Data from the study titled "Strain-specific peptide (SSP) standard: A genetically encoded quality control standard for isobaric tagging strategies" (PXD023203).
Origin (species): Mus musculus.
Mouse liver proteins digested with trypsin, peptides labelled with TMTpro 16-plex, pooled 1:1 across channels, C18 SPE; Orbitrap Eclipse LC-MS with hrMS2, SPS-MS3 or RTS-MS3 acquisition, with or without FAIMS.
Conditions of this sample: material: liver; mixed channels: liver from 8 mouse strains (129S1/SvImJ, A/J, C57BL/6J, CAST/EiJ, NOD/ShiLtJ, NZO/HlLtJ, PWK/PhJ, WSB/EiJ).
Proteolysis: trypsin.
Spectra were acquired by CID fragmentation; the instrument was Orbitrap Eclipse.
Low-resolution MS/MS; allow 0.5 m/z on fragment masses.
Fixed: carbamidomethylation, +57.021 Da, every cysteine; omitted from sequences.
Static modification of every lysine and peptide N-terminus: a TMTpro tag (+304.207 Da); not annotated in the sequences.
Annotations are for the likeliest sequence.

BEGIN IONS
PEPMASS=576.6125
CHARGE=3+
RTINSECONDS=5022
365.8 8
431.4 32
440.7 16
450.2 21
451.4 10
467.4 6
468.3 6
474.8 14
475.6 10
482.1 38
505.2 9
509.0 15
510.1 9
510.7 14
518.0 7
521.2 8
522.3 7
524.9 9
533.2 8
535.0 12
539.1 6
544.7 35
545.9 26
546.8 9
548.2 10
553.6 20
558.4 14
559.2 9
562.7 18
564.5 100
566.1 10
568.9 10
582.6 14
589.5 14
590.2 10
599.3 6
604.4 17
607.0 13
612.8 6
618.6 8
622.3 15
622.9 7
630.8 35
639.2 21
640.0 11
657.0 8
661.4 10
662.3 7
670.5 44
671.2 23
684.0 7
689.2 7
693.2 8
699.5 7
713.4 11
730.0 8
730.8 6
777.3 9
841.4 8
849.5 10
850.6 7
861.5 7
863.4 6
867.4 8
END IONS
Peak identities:
450.2: y(3)
521.2: y(4)
622.3: y(5)
693.2: y(6)
867.4: y(8)
861.5: b(4)
431.4: b(4)^2
777.3: b(11)^2
544.7: b(7)-H2O^2
630.8: b(9)-H2O^2
Plausible peptides:
- M[+15.9949]MFMSSATAFQR	about even
- MM[+15.9949]FMSSATAFQR	less likely
- MMFM[+15.9949]SSATAFQR	less likely
Source protein: Microsomal glutathione S-transferase 1 (Mgst1, Q91VS7); Protein positions: 27-38